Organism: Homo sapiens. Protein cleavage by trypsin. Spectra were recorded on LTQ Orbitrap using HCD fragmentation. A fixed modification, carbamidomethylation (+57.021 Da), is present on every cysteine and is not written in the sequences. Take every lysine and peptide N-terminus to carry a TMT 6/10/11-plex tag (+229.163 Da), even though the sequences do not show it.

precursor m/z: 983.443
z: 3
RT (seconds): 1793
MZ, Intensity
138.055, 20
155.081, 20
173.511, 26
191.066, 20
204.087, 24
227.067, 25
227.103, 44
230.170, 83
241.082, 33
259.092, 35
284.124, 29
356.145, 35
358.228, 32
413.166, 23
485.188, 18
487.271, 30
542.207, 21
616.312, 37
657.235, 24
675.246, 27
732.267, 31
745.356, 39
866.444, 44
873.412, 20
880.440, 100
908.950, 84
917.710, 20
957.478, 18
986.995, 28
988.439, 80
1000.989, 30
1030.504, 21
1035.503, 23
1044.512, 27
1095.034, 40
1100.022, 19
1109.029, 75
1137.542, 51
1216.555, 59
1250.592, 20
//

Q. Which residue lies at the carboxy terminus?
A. Glycine, i.e. G.

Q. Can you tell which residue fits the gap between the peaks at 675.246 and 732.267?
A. The step is 57.021; glycine (G) has residue mass 57.021 and matches it.

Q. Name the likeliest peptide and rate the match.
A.
1) QEEEQDLDGEKGPSSEGPEEEDG: almost certain

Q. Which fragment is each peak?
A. 155.081: internal-GP; 191.066: y2; 227.103: internal-PE; 230.170: cleaved tag; 241.082: internal-EE-H2O; 259.092: internal-EE; 284.124: internal-EGP; 356.145: internal-PEE; 358.228: b1; 413.166: internal-EGPE; 485.188: internal-PEEE; 487.271: b2; 616.312: b3; 657.235: y6-H2O; 675.246: y6; 732.267: y7; 745.356: b4; 873.412: b5; 880.440: b11^2; 908.950: b12^2; 957.478: b13^2; 988.439: b6; 1000.989: b14^2; 1035.503: b15-H2O^2; 1044.512: b15^2; 1100.022: b16-H2O^2; 1109.029: b16^2; 1137.542: b17^2; 1216.555: b8; 1250.592: b19^2

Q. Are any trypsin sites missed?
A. The missed-cleavage count is 1, with no cut after K11.

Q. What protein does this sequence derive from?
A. Matrix-remodeling-associated protein 7 (MXRA7, P84157), residues 114 to 136.